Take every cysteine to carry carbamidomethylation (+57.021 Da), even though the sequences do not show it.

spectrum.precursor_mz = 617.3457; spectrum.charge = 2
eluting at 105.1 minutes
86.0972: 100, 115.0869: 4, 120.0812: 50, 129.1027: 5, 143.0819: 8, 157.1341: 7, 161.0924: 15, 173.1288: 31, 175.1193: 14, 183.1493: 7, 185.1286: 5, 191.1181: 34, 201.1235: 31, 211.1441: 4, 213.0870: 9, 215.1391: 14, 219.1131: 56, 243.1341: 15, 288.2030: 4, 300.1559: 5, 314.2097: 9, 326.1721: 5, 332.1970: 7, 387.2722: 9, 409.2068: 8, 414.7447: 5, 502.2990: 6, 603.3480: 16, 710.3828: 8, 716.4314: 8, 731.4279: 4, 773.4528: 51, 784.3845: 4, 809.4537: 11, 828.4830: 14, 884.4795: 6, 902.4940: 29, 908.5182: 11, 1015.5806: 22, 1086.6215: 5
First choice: FALEGLTDVLR
Estimated confidence: 99%
Mods: none
Chemical formula: C56H92N14O17
Bonds covered: 10 of 10
Neutral mass: 1232.677 Da
Order taken from the database: none
Peak assignments: imm. L/I at 86.0972; b2 at 219.1131; y7 at 773.4528; imm. F at 120.0812; a2 at 191.1181; y8 at 902.4940; y9 at 1015.5806; y5 at 603.3480; int LE at 243.1341; int LT at 215.1391; y1 at 175.1193; y3 at 387.2722; y6 at 716.4314; b3 at 332.1970; int AL-CO at 157.1341; y8-H2O at 884.4795; y4 at 502.2990; int LEG at 300.1559; y10 at 1086.6215; int AL at 185.1286; y2 at 288.2030
Likely interfering peptide: KGVNVPDVVLPLAALSEK (3+, m/z 617.03): b7 at 710.3828; y7 at 731.4279; b8 at 809.4537; y8 at 828.4830; b9 at 908.5182

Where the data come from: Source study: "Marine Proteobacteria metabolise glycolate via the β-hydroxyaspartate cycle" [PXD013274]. Origin (species): Paracoccus denitrificans PD1222. Protease for the digest: trypsin. Instrument used: Q Exactive.